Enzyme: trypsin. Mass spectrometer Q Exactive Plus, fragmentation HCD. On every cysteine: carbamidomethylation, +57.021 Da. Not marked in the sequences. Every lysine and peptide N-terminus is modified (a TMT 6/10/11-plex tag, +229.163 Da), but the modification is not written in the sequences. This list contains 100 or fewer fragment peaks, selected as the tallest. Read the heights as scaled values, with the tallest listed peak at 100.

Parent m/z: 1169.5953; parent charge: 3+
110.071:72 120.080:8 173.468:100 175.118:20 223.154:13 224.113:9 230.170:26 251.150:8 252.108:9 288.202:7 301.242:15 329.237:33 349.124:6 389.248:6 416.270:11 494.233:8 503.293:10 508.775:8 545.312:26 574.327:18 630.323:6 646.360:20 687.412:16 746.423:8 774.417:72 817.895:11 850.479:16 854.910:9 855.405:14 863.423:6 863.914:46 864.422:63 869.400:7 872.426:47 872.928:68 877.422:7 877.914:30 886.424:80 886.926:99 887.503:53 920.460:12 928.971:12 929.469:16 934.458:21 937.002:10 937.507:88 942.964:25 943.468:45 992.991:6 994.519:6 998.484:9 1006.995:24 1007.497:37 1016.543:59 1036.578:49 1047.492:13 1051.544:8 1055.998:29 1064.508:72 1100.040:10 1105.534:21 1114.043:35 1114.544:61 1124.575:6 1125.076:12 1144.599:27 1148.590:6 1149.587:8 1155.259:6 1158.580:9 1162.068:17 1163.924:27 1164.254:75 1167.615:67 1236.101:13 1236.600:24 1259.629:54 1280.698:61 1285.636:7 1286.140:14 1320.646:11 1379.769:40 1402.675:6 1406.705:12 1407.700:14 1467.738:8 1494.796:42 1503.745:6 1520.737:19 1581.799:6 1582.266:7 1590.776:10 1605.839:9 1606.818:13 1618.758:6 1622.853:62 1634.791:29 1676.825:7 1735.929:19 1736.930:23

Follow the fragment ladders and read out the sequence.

In neutral form, the 3+ precursor at m/z 1169.5953 has a mass of 3505.764 Da.

y series from the C-terminal end, starting value H2O + H+ (19.018):
y1 175.118: +156.100 = R
y2 288.202: +113.084 = L/I
y3 389.248: +101.046 = T
y4 503.293: +114.045 = N
y5 574.327: +71.034 = A
y6 687.412: +113.085 = L/I
y7 850.479: +163.067 = Y
y8 937.507: +87.028 = S
y9 1036.578: +99.071 = V
y10 1167.615: +131.037 = M
y11 1280.698: +113.083 = L/I
y12 1379.769: +99.071 = V
y13 1494.796: +115.027 = D
y14 1622.853: +128.057 = Q
y15 1735.929: +113.076 = L/I
What is left from the last y ion to MH+: 1770.84 = residues left unassigned

The b series is read from the N-terminus and starts from a proton (1.007):
b1 329.237: +328.230 = V with the terminal +229.16
b2 416.270: +87.033 = S
b3 545.312: +129.042 = E
b4 646.360: +101.048 = T
b5 774.417: +128.057 = Q
b6 887.503: +113.086 = L/I
b7 1016.543: +129.040 = E
b8 1144.599: +128.056 = Q
b9 1259.629: +115.030 = D
b10 1406.705: +147.076 = F
b11 1520.737: +114.032 = N
b12 1634.791: +114.054 = N

Given the precursor mass, the b ion at 1634.791 and the y ion at 1735.929 break bonds that are 137.06 apart: H

We match the spectrum to VSETQIEQDFNNHIQDVLMVSYLANTIR, calculated mass 3505.771 Da. Note that the steps do not separate L from I.

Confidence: confident, 99%
Ions assigned: H immonium at 110.071, F immonium at 120.080, y1+ at 175.118, HI-CO internal at 223.154, NH-CO internal at 224.113, tag ion at 230.170, HI internal at 251.150, NH internal at 252.108, y2+ at 288.202, a1+ at 301.242, b1+ at 329.237, y3+ at 389.248, b2+ at 416.270, HIQD internal at 494.233, y4+ at 503.293, b3+ at 545.312, y5+ at 574.327, b4+ at 646.360, y6+ at 687.412, a5+ at 746.423, b5+ at 774.417, y7+ at 850.479, b13-H2O++ at 877.422, b13-NH3++ at 877.914, b13++ at 886.424, b13++ isotope at 886.926, b6+ at 887.503, b14-NH3++ at 934.458, y16++ at 937.002, y8+ at 937.507, b14++ at 942.964, b14++ isotope at 943.468, b15-NH3++ at 998.484, b15++ at 1006.995, b15++ isotope at 1007.497, b7+ at 1016.543, y9+ at 1036.578, b16-NH3++ at 1055.998, b16++ at 1064.508, b17-NH3++ at 1105.534, b17++ at 1114.043, b17++ isotope at 1114.544, y19++ at 1124.575, y19++ isotope at 1125.076, b8+ at 1144.599, b18-NH3++ at 1162.068, precursor-NH3+++ at 1163.924, precursor-NH3+++ isotope at 1164.254, y10+ at 1167.615, b19++ at 1236.101, b19++ isotope at 1236.600, b9+ at 1259.629, y11+ at 1280.698, b20++ at 1285.636, b20++ isotope at 1286.140, b21-NH3++ at 1320.646, y12+ at 1379.769, b10+ at 1406.705, b10+ isotope at 1407.700, y13+ at 1494.796, b11+ at 1520.737, y14-NH3+ at 1605.839, y14+ at 1622.853, b12+ at 1634.791, y15+ at 1735.929, y15+ isotope at 1736.930